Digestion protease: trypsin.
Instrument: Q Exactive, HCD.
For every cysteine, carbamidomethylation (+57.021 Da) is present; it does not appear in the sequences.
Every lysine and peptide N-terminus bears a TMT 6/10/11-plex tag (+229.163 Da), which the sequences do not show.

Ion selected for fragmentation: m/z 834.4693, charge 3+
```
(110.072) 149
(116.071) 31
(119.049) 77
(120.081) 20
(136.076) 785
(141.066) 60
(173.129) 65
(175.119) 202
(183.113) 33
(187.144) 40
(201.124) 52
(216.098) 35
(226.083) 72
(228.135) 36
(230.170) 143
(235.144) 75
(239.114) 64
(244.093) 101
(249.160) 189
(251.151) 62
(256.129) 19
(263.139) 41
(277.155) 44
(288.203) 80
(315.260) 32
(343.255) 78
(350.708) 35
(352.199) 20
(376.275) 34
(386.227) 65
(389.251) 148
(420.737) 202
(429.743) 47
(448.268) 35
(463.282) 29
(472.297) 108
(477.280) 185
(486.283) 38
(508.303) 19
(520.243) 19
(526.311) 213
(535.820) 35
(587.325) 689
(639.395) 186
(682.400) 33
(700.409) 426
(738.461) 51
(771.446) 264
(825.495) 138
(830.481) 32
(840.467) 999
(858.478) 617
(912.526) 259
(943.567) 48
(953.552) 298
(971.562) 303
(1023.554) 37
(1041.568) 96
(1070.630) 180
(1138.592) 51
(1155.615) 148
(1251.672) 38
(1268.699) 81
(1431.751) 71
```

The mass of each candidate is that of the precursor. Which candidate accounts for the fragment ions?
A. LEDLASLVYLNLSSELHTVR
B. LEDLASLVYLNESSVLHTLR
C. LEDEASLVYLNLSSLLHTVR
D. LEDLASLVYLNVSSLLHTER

B - LEDLASLVYLNESSVLHTLR. Counting the matched b and y ions gives 13 for A, 20 for B, 7 for C and 13 for D.

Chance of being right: 0.99
What each peak is: 175.119 -> y(1) | 288.203 -> y(2) | 389.251 -> y(3) | 526.311 -> y(4) | 639.395 -> y(5) | 738.461 -> y(6) | 825.495 -> y(7) | 912.526 -> y(8) | 1041.568 -> y(9) | 1155.615 -> y(10) | 1268.699 -> y(11) | 1431.751 -> y(12) | 343.255 -> b(1) | 472.297 -> b(2) | 587.325 -> b(3) | 700.409 -> b(4) | 771.446 -> b(5) | 858.478 -> b(6) | 971.562 -> b(7) | 1070.630 -> b(8) | 508.303 -> y(4)-18 | 1023.554 -> y(9)-18 | 1138.592 -> y(10)-17 | 1251.672 -> y(11)-17 | 682.400 -> b(4)-18 | 840.467 -> b(6)-18 | 953.552 -> b(7)-18 | 315.260 -> a(1) | 830.481 -> a(6) | 943.567 -> a(7) | 173.129 -> internal SL-28 | 183.113 -> internal SL-18 | 201.124 -> internal SL | 216.098 -> internal NE-28 | 226.083 -> internal NE-18 | 228.135 -> internal LN | 235.144 -> internal VY-28 | 239.114 -> internal HT | 244.093 -> internal NE | 249.160 -> internal YL-28 | 251.151 -> internal LH | 263.139 -> internal VY | 277.155 -> internal YL | 352.199 -> internal LHT | 520.243 -> internal YLNE | 110.072 -> imm H | 136.076 -> imm Y | 230.170 -> tag ion